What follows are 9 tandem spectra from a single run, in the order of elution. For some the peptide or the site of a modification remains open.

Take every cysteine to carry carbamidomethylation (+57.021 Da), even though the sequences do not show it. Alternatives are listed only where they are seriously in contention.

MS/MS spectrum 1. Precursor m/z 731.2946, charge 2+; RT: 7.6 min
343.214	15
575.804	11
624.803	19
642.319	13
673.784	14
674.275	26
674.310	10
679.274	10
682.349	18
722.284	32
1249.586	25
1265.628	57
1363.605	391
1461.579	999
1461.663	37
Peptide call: DGHRYS[+79.9663]RS[+79.9663]PAR
Match probability: 35%
Other contenders: DGHRY[+79.9663]SRS[+79.9663]PAR, 20%; DGHRY[+79.9663]S[+79.9663]RSPAR, 5%
The fragments leave the site open.
Identified fragments for the first candidate: 343.214: y3, 624.803: y10-98^2+, 673.784: y10^2+, 722.284: prec-18^2+, 1461.579: prec

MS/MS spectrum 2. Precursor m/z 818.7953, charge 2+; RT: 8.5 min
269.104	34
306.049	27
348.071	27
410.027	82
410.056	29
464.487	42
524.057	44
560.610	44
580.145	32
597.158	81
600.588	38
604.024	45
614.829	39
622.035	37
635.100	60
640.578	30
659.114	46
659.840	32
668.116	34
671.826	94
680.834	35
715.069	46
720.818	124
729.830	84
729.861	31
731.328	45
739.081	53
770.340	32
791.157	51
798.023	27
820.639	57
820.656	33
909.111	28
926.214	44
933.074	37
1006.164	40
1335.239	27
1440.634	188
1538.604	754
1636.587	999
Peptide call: MY[+79.9663]GCT[+79.9663]EAFLADAK
Match probability: 60%
Identified fragments: 1636.587: prec

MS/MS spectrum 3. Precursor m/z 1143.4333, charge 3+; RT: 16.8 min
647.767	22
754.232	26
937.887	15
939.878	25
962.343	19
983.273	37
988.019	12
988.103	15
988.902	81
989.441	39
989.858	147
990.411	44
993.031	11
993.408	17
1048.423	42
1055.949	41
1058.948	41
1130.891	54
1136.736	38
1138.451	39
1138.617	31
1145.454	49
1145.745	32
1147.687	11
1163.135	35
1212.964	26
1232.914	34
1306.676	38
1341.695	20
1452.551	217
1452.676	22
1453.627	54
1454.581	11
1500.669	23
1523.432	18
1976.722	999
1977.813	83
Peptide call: S[+79.9663]DPPQCHTDQDCLGERKCCY[+79.9663]LHCGFK
Match probability: 40%
Other contenders: SDPPQCHT[+79.9663]DQDCLGERKCCY[+79.9663]LHCGFK, 10%; S[+79.9663]DPPQCHT[+79.9663]DQDCLGERKCCYLHCGFK, 10%
The fragments leave the site open.
Identified fragments for the first candidate: 939.878: b16-98^2+, 1212.964: b19^2+, 1452.551: y10, 1976.722: b16

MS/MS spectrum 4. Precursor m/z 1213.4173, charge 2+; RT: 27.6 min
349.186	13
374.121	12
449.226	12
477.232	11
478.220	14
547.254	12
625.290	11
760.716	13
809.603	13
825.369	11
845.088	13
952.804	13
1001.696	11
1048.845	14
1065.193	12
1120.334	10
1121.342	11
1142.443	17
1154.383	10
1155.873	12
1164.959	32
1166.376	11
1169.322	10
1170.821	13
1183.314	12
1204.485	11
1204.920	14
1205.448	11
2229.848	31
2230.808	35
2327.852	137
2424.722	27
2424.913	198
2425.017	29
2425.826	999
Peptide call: YAEIS[+79.9663]S[+79.9663]DEDNDSDEAFESSR
Match probability: 45%
Other contenders: YAEISS[+79.9663]DEDNDS[+79.9663]DEAFESSR, 20%; YAEIS[+79.9663]SDEDNDS[+79.9663]DEAFESSR, 20%
The fragments leave the site open.
Protein's organism: Homo sapiens
Identified fragments for the first candidate: 349.186: y3, 477.232: b4, 478.220: y4, 625.290: y5, 825.369: y7, 1142.443: y10

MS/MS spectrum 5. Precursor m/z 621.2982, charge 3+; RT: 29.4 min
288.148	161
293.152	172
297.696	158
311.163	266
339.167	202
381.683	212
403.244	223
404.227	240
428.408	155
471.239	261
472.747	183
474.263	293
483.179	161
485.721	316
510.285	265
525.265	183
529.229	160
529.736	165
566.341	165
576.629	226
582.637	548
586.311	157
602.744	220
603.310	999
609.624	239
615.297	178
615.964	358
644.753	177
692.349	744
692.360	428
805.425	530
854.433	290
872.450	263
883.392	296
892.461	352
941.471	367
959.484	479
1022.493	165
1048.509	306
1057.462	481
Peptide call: LHNQQALSSS[+79.9663]IEEGLR
Match probability: 95%
PTMs: phosphorylation on S10 | Precursor mass error: -0.2 ppm | Protein's organism: Homo sapiens
Identified fragments: 293.152: y5-18^2+, 311.163: b5^2+, 474.263: y4, 485.721: y8^2+, 529.229: y9^2+, 603.310: y5, 615.297: prec-18^3+, 692.349: b6, 805.425: b7, 872.450: y8-98, 883.392: y7, 892.461: b8, 959.484: y9-98, 1048.509: b10-98, 1057.462: y9

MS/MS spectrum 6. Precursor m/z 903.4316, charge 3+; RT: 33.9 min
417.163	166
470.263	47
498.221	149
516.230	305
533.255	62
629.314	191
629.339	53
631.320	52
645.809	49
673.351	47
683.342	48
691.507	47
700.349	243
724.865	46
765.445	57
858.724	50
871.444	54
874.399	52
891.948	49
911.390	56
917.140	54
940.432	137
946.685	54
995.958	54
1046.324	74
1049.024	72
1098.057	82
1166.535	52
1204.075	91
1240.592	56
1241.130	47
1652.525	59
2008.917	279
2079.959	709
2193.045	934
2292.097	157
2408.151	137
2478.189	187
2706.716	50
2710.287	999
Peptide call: TEADVLAENQVLDSSAPKS[+79.9663]PSQDVK
Match probability: 85%
PTMs: phosphorylation on S19 | Precursor mass error: +5.2 ppm | Protein's organism: Homo sapiens
Identified fragments: 417.163: b4, 498.221: b5-18, 516.230: b5, 533.255: y9^2+, 629.314: b6, 673.351: y6, 700.349: b7, 940.432: y17^2+, 995.958: y18-18^2+, 1204.075: y22^2+, 2008.917: y18, 2079.959: y19, 2193.045: y20, 2292.097: y21, 2478.189: y23

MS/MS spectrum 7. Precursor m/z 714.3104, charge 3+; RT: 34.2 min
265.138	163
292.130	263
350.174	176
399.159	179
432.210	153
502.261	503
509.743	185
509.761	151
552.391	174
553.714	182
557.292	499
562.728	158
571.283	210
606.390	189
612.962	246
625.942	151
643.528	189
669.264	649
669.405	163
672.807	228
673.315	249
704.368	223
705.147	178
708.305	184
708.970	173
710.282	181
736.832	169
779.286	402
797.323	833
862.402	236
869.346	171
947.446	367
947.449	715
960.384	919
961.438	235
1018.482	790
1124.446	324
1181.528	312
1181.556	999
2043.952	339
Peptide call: KAEDLFQDAYYQS[+79.9663]PETR
Match probability: 99%
PTMs: phosphorylation on S13 | Precursor mass error: -2.6 ppm | Protein's organism: Homo sapiens
Identified fragments: 292.130: internal YQ, 350.174: y6-98^2+, 399.159: y6^2+, 502.261: y4, 509.743: b9^2+, 553.714: y8-17^2+, 557.292: b5, 571.283: y5-98, 669.264: y5, 672.807: b11^2+, 704.368: b6, 708.305: prec-18^3+, 710.282: y11-18^2+, 736.832: b12^2+, 797.323: y6, 862.402: y7-98, 947.446: b8, 960.384: y7, 1018.482: b9, 1181.556: b10

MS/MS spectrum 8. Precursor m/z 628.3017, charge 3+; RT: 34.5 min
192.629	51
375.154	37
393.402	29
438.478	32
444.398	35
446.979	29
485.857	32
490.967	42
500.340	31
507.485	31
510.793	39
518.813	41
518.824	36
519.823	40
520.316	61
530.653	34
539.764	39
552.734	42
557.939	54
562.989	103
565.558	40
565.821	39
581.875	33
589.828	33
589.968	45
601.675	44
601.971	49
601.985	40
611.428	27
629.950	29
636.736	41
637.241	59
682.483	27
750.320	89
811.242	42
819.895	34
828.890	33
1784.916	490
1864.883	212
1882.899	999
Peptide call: RARS[+79.9663]ES[+79.9663]PQEALLLPR
Match probability: 60%
Identified fragments: 192.629: b3^2+, 375.154: b6-98^2+, 518.813: y9^2+, 611.428: y5, 636.736: b10^2+, 637.241: b10^2+ iso1, 750.320: y12^2+, 1882.899: prec

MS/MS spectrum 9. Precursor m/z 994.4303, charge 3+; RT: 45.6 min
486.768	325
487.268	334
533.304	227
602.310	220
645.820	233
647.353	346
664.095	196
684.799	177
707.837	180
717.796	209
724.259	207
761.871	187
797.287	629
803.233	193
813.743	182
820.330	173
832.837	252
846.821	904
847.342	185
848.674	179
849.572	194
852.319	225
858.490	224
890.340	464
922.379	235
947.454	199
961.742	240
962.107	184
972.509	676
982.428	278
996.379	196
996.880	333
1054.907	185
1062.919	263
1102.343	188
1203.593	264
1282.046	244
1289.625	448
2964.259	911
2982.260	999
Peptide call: TVLY[+79.9663]NDDSDNDNFVSTEDPLNLGTSR
Match probability: 45%
Other contenders: T[+79.9663]VLYNDDSDNDNFVSTEDPLNLGTSR, 10%; TVLYNDDS[+79.9663]DNDNFVSTEDPLNLGTSR, 5%
The fragments leave the site open.
Identified fragments for the first candidate: 486.768: y9^2+, 487.268: y9^2+ iso1, 533.304: y5, 647.353: y6, 972.509: y9, 1289.625: y12

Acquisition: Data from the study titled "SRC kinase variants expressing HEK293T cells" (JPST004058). Sample: Homo sapiens. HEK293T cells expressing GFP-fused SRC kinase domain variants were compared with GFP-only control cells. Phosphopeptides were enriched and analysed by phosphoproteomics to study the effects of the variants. Sample conditions: strain: HEK293T; material: cell lysate; extract: TiO2 phosphopeptide enrichment; genotype: GFP only (control). Digestion was done with trypsin.